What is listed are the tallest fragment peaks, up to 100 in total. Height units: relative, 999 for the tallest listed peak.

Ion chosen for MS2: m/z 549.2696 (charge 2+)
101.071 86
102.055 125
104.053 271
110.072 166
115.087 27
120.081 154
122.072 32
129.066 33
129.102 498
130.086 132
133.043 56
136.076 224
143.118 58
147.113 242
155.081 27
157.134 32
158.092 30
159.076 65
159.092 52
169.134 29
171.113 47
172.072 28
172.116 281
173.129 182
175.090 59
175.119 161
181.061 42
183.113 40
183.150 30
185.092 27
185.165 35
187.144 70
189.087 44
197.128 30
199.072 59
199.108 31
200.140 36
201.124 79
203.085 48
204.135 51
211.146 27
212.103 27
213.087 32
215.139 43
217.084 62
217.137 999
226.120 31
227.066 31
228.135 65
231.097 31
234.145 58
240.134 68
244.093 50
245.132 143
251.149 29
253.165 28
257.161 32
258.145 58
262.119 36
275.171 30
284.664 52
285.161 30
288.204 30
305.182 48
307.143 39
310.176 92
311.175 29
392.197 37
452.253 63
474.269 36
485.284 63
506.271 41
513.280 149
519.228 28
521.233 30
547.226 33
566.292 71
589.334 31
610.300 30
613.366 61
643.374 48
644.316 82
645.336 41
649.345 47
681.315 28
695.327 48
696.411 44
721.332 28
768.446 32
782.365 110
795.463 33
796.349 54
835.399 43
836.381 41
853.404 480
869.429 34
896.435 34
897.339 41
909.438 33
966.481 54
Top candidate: MIASENFASK, secure, 99%
Mods: none; Share of listed intensity explained: 45%; Protein match: Serine hydroxymethyltransferase (DPMN_026357, A0A9D4RE75); Protein positions: 49-58; Precursor neutral mass: 1096.525 Da; Peptide ends: one end was not made by the enzyme; Order not fixed by the main ion series: none
Annotation:
y1	147.113
y2	234.145
y3	305.182
y4	452.253
y5	566.292
y6	695.327
y7	782.365
y8	853.404
y9	966.481
b2	245.132
y1-H2O	129.102
y1-NH3	130.086
y8-H2O	835.399
y8-NH3	836.381
a2	217.137
imm. E	102.055
imm. M	104.053
imm. F	120.081

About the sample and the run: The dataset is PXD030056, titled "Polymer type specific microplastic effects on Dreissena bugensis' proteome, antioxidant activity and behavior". The sample originates from Dreissena rostriformis bugensis. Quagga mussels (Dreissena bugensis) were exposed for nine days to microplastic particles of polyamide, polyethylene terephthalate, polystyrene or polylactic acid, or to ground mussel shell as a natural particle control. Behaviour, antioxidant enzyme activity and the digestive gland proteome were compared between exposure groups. The sample: material: digestive gland. The enzyme used for digestion was trypsin. Spectrometer: Q Exactive HF-X.